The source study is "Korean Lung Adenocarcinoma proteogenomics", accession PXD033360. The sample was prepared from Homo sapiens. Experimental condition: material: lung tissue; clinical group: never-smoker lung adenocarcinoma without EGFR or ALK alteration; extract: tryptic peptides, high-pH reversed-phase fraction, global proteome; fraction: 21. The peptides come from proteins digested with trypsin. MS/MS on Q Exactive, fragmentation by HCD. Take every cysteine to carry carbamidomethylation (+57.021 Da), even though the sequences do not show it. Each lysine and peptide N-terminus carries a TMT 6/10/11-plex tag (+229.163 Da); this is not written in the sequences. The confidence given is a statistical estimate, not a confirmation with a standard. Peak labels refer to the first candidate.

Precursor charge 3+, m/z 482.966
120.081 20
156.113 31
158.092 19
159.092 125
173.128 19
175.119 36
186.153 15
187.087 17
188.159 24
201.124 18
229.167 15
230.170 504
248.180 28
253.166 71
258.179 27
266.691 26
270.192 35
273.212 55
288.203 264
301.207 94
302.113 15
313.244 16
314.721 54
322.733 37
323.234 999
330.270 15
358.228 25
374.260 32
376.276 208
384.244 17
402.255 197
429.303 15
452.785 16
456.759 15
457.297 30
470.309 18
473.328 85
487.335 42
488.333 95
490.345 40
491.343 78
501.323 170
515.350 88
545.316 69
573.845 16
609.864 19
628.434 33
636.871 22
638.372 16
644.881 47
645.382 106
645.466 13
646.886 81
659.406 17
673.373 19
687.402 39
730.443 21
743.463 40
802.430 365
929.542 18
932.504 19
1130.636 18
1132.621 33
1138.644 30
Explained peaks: 376.28 y1+ +K, 266.69 y2++ +R, 645.47 y3+ +L, 323.23 y3++, 573.85 y7++, 301.21 b1+ +A, 402.26 b2+ +T, 501.32 b3+ +V, 687.40 b4+ +W, 802.43 b5+ +D, 515.35 y2-NH3+, 258.18 y2-NH3++, 628.43 y3-NH3+, 314.72 y3-NH3++, 743.46 y4-NH3+, 929.54 y5-NH3+, 384.24 b2-H2O+, 273.21 a1+, 374.26 a2+, 473.33 a3+, 659.41 a4+, 173.13 internal-TV-CO, 201.12 internal-TV, 270.19 internal-LR, 302.11 internal-WD, 159.09 imm(W), 230.17 tag ion
Sequence: ATVWDLRK
Confidence in the match: near certain
Modifications: only the fixed ones | Formula: C61[13C]8H113N15[15N]2O16 | Intensity explained: 69% | Bond coverage: 7 of 7 | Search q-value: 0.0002 | From protein: Protein transport protein Sec31A (SEC31A, O94979) | Location: 193-200 | Species: Homo sapiens